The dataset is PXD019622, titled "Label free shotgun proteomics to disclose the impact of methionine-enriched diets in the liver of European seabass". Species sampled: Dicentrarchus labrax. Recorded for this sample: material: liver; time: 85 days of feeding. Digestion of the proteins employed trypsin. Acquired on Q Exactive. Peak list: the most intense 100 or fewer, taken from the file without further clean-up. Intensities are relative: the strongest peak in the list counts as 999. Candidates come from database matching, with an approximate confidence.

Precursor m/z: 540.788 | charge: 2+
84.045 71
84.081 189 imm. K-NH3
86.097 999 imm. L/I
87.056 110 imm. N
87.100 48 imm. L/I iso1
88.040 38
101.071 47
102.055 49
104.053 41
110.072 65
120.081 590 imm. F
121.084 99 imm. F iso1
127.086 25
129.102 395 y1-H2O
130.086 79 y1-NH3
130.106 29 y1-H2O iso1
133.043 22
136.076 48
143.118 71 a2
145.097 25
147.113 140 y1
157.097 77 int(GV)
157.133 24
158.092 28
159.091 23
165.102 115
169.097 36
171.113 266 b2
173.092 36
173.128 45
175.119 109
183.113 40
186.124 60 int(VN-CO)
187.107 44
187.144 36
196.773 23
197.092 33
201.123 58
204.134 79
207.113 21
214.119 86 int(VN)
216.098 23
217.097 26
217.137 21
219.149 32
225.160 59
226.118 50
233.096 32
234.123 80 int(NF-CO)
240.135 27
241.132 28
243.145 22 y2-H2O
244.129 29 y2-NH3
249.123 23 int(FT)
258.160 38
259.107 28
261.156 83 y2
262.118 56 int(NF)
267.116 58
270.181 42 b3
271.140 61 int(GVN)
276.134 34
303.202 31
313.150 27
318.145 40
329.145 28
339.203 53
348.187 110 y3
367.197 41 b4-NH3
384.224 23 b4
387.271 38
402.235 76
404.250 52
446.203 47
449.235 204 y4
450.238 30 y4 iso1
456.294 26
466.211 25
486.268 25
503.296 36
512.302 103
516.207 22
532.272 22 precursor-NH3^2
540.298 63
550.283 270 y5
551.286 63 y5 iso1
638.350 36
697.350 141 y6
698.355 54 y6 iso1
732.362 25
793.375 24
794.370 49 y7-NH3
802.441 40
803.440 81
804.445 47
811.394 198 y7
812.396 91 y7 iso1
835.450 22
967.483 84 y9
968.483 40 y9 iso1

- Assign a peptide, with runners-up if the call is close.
  LGVNFTTSNK, almost certain, 99%

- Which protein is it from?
  Pyrroline-5-carboxylate reductase (pycr1a, A0A8C4HBV6), residues 105 to 114.

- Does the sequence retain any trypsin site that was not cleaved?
  None.

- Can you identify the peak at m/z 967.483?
  m/z 967.483 is identified as y9, representing the last 9 residues (GVNFTTSNK), charge 1+.